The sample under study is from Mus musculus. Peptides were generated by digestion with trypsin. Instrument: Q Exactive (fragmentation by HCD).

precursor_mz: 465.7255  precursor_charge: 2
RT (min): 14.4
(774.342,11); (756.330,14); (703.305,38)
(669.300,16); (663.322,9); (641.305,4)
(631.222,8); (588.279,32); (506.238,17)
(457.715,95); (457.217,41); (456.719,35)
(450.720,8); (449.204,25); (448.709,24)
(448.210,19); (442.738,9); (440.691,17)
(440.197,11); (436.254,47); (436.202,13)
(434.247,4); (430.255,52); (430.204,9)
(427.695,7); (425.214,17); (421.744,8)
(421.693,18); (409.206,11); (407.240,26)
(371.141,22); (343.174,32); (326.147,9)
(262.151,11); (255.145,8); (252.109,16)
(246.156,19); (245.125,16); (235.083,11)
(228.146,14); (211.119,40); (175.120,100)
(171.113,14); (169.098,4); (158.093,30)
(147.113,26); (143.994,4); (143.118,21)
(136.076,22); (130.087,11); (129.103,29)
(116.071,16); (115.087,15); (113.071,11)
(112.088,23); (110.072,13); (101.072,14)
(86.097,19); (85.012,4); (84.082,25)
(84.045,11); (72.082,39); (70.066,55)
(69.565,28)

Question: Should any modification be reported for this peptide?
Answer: No, there is none to report.

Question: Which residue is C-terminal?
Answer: Arginine, i.e. R.

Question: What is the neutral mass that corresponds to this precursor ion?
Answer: Neutral mass = 2 × (m/z − 1.00728) = 929.436 Da.

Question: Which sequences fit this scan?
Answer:
1. ARDYYSR, probability 99%

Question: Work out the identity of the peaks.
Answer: y1 at 175.12; prec-NH3^2+ at 457.22; b2-NH3 at 211.12; y5 at 703.31; prec-H2O^2+ at 456.72; y4 at 588.28; b3 at 343.17; y1-NH3 at 158.09; imm. R-NH3 at 112.09; imm. Y at 136.08; y6-NH3^2+ at 421.69; b4 at 506.24; y3 at 425.21; y2-NH3 at 245.13; b5 at 669.30; b6 at 756.33; b2 at 228.15; y2 at 262.15; y6^2+ at 430.20; b3-NH3 at 326.15; a5 at 641.31

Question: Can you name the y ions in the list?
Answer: y1, y2, y3, y4, y5 and y6.

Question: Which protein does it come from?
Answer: Cytochrome c oxidase assembly factor 7 (Coa7, Q921H9), residues 134 to 140.

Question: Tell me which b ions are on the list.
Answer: b2, b3, b4, b5 and b6.